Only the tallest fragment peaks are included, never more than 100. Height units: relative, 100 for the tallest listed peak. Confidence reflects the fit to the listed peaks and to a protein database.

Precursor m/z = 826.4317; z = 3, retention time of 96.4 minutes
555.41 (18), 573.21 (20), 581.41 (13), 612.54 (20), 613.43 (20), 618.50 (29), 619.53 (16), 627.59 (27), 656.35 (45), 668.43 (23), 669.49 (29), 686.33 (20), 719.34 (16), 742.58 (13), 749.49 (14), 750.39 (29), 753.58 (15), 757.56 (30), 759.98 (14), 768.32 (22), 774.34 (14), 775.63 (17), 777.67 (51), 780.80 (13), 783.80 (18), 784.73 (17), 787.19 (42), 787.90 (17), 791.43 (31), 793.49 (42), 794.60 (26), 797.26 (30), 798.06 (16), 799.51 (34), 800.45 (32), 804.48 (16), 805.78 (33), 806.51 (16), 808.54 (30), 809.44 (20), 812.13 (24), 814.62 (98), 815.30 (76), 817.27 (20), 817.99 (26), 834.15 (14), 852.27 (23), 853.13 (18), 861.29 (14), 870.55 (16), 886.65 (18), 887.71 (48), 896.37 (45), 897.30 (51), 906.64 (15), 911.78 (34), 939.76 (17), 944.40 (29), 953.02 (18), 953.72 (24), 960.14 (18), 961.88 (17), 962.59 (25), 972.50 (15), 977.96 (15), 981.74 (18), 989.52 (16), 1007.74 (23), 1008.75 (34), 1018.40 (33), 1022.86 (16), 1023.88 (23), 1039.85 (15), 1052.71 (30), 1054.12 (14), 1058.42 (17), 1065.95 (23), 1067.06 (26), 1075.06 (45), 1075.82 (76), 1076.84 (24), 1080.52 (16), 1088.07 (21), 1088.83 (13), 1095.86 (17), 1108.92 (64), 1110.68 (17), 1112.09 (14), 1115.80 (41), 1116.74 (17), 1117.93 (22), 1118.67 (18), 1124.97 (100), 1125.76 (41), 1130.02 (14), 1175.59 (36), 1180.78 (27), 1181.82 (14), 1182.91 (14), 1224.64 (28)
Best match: [Carbamidomethyl]-ATVDEIAQHSDFVTLHTPLTPK
ID confidence: 0.80
Close rivals: none found
Annotated peaks:
555.41	y5
573.21	b5
627.59	y11^2+
656.35	y6
686.33	b6 or b12^2+
793.49	y7
794.60	y7 13C
896.37	y16^2+
906.64	y8
911.78	b16^2+
953.02	y17^2+ or b17-H2O^2+
1007.74	y9
1067.06	b19^2+
1075.06	y19^2+
1124.97	y20^2+
1175.59	y21^2+
1224.64	b11

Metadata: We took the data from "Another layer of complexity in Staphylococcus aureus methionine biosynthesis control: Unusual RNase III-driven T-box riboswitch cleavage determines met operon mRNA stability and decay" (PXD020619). Sample origin: Staphylococcus aureus subsp. aureus str. Newman. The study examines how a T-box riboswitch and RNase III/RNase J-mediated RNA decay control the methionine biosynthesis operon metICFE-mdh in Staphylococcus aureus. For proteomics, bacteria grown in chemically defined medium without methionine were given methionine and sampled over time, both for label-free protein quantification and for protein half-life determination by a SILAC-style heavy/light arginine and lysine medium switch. Sample conditions: strain: Newman; material: cells; medium: chemically defined medium without methionine; treatment: methionine addition after methionine deprivation; dose: 10 mM methionine; time: 60 min after methionine addition; method: Orbitrap Elite, label-free. Digestion was done with trypsin. Fragmentation | CID. Fragments were measured at unit resolution, so match them within 0.5 m/z.